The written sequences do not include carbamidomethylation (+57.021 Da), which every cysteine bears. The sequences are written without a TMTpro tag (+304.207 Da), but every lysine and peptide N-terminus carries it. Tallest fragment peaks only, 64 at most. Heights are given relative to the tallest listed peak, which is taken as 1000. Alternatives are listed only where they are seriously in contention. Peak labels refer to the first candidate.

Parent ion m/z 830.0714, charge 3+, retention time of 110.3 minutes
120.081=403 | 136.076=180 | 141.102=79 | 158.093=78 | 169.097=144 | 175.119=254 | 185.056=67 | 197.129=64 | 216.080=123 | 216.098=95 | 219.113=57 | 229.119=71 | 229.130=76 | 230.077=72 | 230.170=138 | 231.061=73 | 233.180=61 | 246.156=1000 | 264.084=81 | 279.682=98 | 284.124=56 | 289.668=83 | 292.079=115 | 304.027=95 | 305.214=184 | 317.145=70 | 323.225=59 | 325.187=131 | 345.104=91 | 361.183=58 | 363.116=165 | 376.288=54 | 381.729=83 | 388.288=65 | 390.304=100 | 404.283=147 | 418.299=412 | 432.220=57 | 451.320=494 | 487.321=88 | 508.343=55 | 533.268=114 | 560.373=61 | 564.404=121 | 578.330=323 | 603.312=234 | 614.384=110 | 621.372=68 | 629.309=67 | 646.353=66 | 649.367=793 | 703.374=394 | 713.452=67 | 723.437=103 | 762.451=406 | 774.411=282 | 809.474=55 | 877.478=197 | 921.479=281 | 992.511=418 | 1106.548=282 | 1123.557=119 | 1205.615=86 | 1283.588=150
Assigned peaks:
175.119,y1
246.156,y2
361.183,y3
432.220,y4
533.268,y5
646.353,y6
703.374,y7
774.411,y8
921.479,y9
1123.557,y11
1283.588,y12
418.299,b1
578.330,b2
649.367,b3
762.451,b4
877.478,b5
992.511,b6
1106.548,b7
1205.615,b8
158.093,y1-NH3
229.130,y2-NH3
390.304,a1
621.372,a3
219.113,internal AF
229.119,internal LD
230.077,internal DN
231.061,internal DD
264.084,internal CM-CO
292.079,internal CM
345.104,internal DDN
363.116,internal CMA
120.081,Imm-F
305.214,intact tag
Peptide call: ICALDDNVCMAFAGLTADAR - 99%
Formula: C98[13C]7H171N27[15N]2O34S3
Calculated mass: 2487.1881 Da
Precursor error: +1.7 ppm
Backbone bonds with an ion: 18 of 19
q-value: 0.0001

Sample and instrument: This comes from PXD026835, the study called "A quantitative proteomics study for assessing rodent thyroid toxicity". organism=Rattus norvegicus. Conditions of this sample: strain: Wistar (RjHan:WI), male; material: liver; fraction: 2. The protease here was trypsin. The instrument was Q Exactive HF, and the fragmentation method was HCD.